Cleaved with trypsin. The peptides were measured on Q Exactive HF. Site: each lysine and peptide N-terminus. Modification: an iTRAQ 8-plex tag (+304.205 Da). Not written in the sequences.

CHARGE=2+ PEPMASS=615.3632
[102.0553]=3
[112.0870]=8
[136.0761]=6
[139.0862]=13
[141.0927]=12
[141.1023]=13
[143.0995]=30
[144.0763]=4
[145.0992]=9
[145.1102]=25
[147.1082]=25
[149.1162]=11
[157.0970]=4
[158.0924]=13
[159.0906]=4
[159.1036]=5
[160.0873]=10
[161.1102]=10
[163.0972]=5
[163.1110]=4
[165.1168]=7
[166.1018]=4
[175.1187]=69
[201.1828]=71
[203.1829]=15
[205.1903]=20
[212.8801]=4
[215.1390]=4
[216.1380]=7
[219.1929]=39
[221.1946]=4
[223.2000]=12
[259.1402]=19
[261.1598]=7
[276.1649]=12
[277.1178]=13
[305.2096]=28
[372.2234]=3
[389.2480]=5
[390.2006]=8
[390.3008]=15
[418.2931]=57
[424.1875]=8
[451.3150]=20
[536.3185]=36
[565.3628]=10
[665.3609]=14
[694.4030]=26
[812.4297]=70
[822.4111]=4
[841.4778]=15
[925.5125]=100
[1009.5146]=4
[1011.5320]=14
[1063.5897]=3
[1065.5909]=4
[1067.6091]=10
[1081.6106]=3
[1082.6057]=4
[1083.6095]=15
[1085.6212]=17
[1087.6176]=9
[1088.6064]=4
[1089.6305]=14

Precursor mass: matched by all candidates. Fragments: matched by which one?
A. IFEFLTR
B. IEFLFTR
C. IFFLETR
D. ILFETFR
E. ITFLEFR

Answer: A
The number of matched b and y ions is 10 for A, 6 for B, 6 for C, 3 for D and 3 for E.

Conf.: confident
Peak assignments: 102.06 imm(E), 112.09 imm(R-NH3), 158.09 y1-NH3, 175.12 y1, 259.14 y2-NH3, 276.16 y2, 305.21 intact tag, 372.22 y3-NH3, 389.25 y3, 390.20 internal EFL, 390.30 a1, 418.29 b1, 424.19 internal FEF, 536.32 y4, 565.36 b2, 665.36 y5, 694.40 b3, 812.43 y6, 841.48 b4